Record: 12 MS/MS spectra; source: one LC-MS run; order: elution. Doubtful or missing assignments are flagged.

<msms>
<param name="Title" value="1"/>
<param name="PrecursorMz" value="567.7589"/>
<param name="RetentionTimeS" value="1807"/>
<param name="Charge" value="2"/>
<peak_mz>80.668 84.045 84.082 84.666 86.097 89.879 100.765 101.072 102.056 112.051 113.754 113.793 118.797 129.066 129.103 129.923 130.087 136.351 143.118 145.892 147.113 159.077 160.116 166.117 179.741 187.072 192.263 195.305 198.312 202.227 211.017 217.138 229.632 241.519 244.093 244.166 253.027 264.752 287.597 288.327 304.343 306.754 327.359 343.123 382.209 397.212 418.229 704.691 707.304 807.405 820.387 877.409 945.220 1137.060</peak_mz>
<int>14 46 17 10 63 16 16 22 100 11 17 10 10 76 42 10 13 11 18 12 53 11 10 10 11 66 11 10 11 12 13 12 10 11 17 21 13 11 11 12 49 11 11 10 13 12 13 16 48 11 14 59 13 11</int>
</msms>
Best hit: none found

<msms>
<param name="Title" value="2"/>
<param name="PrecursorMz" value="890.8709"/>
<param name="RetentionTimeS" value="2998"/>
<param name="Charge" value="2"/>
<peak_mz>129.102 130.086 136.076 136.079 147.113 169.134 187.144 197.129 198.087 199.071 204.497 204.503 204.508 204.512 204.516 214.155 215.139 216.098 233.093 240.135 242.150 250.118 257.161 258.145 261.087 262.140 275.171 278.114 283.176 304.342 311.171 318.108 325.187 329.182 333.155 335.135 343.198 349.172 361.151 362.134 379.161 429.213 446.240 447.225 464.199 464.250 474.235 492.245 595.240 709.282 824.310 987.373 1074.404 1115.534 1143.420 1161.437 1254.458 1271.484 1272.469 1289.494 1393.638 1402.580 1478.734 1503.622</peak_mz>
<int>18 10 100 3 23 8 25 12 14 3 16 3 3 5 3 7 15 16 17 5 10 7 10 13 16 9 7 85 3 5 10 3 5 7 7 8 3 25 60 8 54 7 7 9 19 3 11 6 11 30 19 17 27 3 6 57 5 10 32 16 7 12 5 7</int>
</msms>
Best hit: YNTLQSSYDNMDSDK (confidence 75%); else none of these (confidence 25%)
Peak assignments: 129.102: y1-H2O | 130.086: y1-NH3 | 136.076: Y immonium | 147.113: y1 | 187.144: int(TL-CO) | 197.129: int(TL-H2O) | 198.087: int(NT-H2O) | 214.155: int(LQ-CO) | 215.139: int(TL) | 216.098: int(NT) | 242.150: int(LQ) | 250.118: a2 | 261.087: b2-NH3 | 262.140: y2 | 278.114: b2 | 311.171: int(NTL-H2O) | 325.187: int(TLQ-H2O) | 329.182: int(NTL) | 343.198: int(TLQ) | 349.172: y3 | 361.151: b3-H2O | 362.134: b3-NH3 | 379.161: b3 | 464.199: y4 | 464.250: a4 | 474.235: b4-H2O | 492.245: b4 | 595.240: y5 | 709.282: y6 | 824.310: y7 | 987.373: y8 | 1074.404: y9 | 1143.420: y10-H2O | 1161.437: y10 | 1271.484: y11-H2O | 1272.469: y11-NH3 | 1289.494: y11 | 1402.580: y12 | 1503.622: y13

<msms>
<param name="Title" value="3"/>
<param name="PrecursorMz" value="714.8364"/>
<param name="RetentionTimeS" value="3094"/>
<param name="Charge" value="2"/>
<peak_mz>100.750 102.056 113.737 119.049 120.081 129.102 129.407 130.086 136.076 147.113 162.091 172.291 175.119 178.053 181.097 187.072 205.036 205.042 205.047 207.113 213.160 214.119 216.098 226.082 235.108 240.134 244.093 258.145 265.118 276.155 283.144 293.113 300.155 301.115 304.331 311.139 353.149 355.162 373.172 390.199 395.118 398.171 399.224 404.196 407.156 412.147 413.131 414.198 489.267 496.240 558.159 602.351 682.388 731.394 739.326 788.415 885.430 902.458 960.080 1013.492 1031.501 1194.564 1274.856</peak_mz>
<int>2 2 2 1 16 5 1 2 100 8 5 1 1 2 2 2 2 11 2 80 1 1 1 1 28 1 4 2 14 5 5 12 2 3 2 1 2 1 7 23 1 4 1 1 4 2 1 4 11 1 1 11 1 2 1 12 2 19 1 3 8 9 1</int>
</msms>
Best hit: SFYENGELVNEK (confidence 99%)
Molecular formula: C63H93N15O23
Theoretical neutral mass: 1427.6569 Da
Error: +1.0 ppm
Peak assignments: 102.056: E immonium | 120.081: F immonium | 129.102: y1-H2O | 130.086: y1-NH3 | 136.076: Y immonium | 147.113: y1 | 187.072: int(GE) | 207.113: a2 | 213.160: int(LV) | 214.119: int(VN) | 216.098: int(EN-CO) | 226.082: int(EN-H2O) | 235.108: b2 | 244.093: int(EN) | 258.145: y2-H2O | 265.118: int(YE-CO) | 276.155: y2 | 283.144: int(FY-CO) | 293.113: int(YE) | 300.155: int(GEL) | 301.115: int(ENG) | 311.139: int(FY) | 373.172: y3-NH3 | 390.199: y3 | 398.171: b3 | 399.224: int(GELV) | 407.156: int(YEN) | 414.198: int(NGEL) | 489.267: y4 | 602.351: y5 | 731.394: y6 | 788.415: y7 | 885.430: y8-NH3 | 902.458: y8 | 1013.492: y9-H2O | 1031.501: y9 | 1194.564: y10

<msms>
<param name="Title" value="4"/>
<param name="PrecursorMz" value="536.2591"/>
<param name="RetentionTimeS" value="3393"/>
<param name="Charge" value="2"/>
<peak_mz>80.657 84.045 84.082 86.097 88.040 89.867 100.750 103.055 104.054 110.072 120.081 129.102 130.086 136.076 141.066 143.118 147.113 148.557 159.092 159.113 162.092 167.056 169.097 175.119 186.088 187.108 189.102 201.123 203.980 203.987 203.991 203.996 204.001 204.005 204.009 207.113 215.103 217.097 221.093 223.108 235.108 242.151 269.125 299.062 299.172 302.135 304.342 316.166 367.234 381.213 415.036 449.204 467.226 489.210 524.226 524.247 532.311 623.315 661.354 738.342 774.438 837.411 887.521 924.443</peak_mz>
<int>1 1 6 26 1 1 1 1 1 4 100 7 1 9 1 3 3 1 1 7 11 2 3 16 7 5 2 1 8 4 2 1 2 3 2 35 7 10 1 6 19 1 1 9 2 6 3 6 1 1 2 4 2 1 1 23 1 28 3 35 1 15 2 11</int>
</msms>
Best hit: FSVDVGYER (confidence 99%)
Molecular formula: C48H70N12O16
Theoretical neutral mass: 1070.5033 Da
Error: +0.3 ppm
Peak assignments: 84.045: E-H2O immonium | 88.040: D immonium | 120.081: F immonium | 136.076: Y immonium | 159.113: int(SV-CO) | 169.097: int(SV-H2O) | 175.119: y1 | 187.108: int(SV) | 207.113: a2 | 215.103: int(VD) | 217.097: b2-H2O | 221.093: int(GY) | 235.108: b2 | 302.135: int(SVD) | 316.166: b3-H2O | 449.204: b4 | 467.226: y3 | 524.247: y4 | 623.315: y5 | 738.342: y6 | 837.411: y7 | 924.443: y8

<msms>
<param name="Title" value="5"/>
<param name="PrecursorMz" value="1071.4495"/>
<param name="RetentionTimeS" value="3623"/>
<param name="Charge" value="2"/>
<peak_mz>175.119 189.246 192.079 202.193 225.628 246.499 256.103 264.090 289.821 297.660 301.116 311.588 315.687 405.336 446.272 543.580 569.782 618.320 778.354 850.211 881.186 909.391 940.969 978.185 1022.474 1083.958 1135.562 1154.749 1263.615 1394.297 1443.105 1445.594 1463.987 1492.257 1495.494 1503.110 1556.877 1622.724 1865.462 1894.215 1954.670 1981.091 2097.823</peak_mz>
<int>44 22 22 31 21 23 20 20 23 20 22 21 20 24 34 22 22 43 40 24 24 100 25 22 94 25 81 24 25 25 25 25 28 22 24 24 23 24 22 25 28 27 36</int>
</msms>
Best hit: GC[Carbamidomethyl]ESSDDQQLIMC[Carbamidomethyl]GDGTIR (confidence 90%)
Molecular formula: C82H136N26O35S3
Theoretical neutral mass: 2140.8824 Da
Error: +1.0 ppm
Peak assignments: 175.119: y1 | 446.272: y4 | 618.320: y6 | 778.354: y7 | 909.391: y8 | 1022.474: y9 | 1135.562: y10 | 1263.615: y11

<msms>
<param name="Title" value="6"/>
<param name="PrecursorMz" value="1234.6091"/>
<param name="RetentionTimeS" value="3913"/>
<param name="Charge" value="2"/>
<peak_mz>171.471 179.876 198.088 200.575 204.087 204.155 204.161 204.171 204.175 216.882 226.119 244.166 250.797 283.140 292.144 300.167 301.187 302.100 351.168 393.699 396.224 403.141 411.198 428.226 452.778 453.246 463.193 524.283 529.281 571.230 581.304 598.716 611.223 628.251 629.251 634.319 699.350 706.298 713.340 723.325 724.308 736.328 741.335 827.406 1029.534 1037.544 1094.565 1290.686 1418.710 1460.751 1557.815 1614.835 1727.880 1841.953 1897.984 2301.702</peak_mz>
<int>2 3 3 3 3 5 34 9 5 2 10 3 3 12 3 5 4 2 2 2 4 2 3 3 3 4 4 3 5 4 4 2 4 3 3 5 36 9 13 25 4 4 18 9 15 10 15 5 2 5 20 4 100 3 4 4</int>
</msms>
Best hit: GC[Carbamidomethyl]AGPQGIP[Oxidation]GPP[Oxidation]GPVGPLGAP[Oxidation]GPMGPK (confidence 75%); else none of these (confidence 25%)
Peak assignments: 226.119: int(PQ) | 244.166: y2 | 283.140: int(GPQ) | 301.187: y3 | 396.224: int(PQGI) | 529.281: y5 | 571.230: b6 | 611.223: b7-NH3 | 628.251: b7 | 699.350: y7 | 713.340: a8 | 723.325: b8-H2O | 724.308: b8-NH3 | 741.335: b8 | 827.406: y9 | 1037.544: y11 | 1094.565: y12 | 1290.686: y14 | 1460.751: y16 | 1557.815: y17 | 1614.835: y18 | 1727.880: y19 | 1897.984: y21

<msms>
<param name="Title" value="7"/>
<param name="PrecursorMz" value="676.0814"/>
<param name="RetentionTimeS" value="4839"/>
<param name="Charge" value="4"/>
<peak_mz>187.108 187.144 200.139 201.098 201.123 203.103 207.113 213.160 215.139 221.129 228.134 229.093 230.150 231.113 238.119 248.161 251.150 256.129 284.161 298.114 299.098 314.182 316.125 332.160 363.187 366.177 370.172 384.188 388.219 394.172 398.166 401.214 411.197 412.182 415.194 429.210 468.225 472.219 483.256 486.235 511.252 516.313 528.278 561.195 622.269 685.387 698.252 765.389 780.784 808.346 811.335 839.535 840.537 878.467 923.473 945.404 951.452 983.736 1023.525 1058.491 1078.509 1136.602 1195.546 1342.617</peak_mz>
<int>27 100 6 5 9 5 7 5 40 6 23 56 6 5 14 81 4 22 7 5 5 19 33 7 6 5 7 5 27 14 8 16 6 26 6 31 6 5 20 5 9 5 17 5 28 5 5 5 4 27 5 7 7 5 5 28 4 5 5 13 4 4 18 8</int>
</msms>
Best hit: VSGGNLPGTFTTVQFHLHWGSDN[Deamidated]TK (confidence 90%)
Molecular formula: C121H177N33O38
Theoretical neutral mass: 2700.2932 Da
Error: +1.2 ppm
Peak assignments: 187.108: b2 | 229.093: int(GGN) | 230.150: y2-H2O | 238.119: int(PGT-H2O) | 248.161: y2 | 256.129: int(PGT) | 316.125: int(SGGN) | 363.187: y3 | 398.166: b5-NH3 | 415.194: b5 | 511.252: b6-NH3 | 528.278: b6 | 622.269: y6 | 765.389: b9-H2O | 808.346: y7 | 945.404: y8 | 951.452: y16-NH3++ | 1058.491: y9 | 1078.509: y19-H2O++ | 1195.546: y10 | 1342.617: y11

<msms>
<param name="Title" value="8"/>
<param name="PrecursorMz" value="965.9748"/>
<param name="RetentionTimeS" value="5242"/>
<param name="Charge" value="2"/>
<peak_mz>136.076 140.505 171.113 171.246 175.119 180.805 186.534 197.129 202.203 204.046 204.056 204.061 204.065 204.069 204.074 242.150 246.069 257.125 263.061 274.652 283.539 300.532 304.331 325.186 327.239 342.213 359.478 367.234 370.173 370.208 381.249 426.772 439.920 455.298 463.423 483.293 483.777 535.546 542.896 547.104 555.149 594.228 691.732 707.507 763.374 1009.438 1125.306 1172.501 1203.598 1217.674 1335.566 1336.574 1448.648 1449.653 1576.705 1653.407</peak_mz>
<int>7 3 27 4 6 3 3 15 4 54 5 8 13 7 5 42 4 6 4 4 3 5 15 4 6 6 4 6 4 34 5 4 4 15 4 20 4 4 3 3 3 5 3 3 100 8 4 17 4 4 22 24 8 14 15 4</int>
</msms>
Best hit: unknown

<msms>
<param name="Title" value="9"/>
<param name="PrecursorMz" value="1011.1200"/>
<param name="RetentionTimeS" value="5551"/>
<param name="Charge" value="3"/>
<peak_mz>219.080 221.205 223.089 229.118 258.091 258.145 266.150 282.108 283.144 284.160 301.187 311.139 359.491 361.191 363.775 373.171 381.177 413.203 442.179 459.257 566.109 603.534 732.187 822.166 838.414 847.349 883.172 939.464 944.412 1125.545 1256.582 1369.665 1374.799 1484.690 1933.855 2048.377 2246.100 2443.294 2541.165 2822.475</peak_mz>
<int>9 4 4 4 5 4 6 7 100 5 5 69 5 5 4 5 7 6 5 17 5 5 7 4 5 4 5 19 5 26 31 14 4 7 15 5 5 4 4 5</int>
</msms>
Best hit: FYMSGIDPSVESTMDIMWTNQHGTGPK isolated at M+2 (confidence 90%)
Molecular formula: C132H197N33O43S3
Theoretical neutral mass: 3028.3405 Da
Peak assignments: 219.080: int(MS) | 229.118: int(ID) | 258.145: int(SGI) | 283.144: a2 | 284.160: y3-NH3 | 301.187: y3 | 311.139: b2 | 373.171: int(SGID) | 413.203: int(IDPS) | 442.179: b3 | 459.257: y5 | 838.414: y8 | 939.464: y9 | 1125.545: y10 | 1256.582: y11 | 1369.665: y12 | 1484.690: y13

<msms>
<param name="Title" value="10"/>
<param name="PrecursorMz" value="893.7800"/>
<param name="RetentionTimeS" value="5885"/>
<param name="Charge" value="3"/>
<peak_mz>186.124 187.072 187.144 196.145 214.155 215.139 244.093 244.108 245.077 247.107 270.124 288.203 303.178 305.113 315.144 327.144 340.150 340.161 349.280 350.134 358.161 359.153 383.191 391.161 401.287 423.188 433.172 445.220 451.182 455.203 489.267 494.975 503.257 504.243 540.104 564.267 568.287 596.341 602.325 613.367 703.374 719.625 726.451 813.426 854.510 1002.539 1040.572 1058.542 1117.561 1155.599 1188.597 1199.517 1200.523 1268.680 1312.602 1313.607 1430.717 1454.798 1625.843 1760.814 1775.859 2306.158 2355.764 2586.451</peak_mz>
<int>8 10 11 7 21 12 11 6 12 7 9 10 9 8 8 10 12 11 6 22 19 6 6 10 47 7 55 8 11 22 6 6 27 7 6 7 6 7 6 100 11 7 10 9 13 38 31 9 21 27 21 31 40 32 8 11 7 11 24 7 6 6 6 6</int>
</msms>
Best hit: DAYTLFDQ[Deamidated]VGDGKIDGEQIPDLLR (confidence 60%); else DAYTLFDQVGDGKIDGEQIPDLLR isolated at M+1 (confidence 30%)
Peak assignments (best match): 186.124: int(GK) | 187.072: b2 | 187.144: int(TL-CO) | 215.139: int(TL) | 245.077: int(DQ[Deamidated]) | 288.203: y2 | 350.134: b3 | 401.287: y3 | 423.188: a4 | 433.172: b4-H2O | 451.182: b4 | 564.267: b5 | 596.341: y5-NH3 | 613.367: y5 | 726.451: y6 | 813.426: y15++ | 854.510: y7 | 1040.572: y9 | 1155.599: y10 | 1268.680: y11 | 1625.843: y15

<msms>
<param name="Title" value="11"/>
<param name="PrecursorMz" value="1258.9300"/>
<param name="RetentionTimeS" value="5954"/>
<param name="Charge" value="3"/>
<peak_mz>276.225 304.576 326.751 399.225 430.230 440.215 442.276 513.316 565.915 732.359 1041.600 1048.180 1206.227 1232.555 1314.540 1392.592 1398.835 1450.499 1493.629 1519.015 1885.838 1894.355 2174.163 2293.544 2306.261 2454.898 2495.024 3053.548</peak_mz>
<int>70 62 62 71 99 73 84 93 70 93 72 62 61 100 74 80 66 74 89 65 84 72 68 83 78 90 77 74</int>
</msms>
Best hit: TLQSLIEDGILVPHAISC[Carbamidomethyl]TC[Carbamidomethyl]ATC[Carbamidomethyl]C[Carbamidomethyl]DDDTLAGPIR isolated at M+2 (confidence 60%); else none of these (confidence 40%)
Peak assignments: 399.225: int(DGIL) | 430.230: b4 | 442.276: y4 | 513.316: y5 | 1232.555: y11 | 1392.592: y12 | 1493.629: y13

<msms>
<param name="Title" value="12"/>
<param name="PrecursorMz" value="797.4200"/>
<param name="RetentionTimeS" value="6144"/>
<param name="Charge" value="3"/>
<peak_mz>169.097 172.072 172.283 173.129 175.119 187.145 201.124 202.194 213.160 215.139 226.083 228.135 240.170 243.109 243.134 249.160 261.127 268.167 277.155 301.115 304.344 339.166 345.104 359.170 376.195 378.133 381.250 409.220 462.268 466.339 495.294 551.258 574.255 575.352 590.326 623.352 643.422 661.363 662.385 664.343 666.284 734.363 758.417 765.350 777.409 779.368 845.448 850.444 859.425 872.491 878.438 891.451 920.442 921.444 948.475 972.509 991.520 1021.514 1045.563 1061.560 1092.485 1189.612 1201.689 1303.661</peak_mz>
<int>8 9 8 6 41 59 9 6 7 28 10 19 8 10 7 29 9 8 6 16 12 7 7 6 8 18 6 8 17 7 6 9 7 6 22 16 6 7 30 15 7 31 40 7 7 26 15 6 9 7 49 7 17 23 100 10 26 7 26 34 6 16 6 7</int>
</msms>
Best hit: TITEM[Oxidation]LPGILNQLGNDSLSSLR isolated at M+2 (confidence 60%); else TITEMLP[Oxidation]GILNQLGNDSLSSLR isolated at M+2 (confidence 35%)
Peak assignments (best match): 175.119: y1 | 187.145: a2 | 215.139: b2 | 268.167: int(LPG) | 378.133: int(TEM[Oxidation]) | 381.250: int(LPGI) | 462.268: y4 | 495.294: int(PGILN) | 574.255: b5-H2O | 575.352: y5 | 623.352: int(PGILNQ) | 662.385: y6 | 777.409: y7 | 859.425: b8 | 891.451: y8 | 948.475: y9 | 972.509: b9 | 1061.560: y10 | 1189.612: y11 | 1303.661: y12

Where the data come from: The digestion used trypsin. Acquisition instrument: Q Exactive.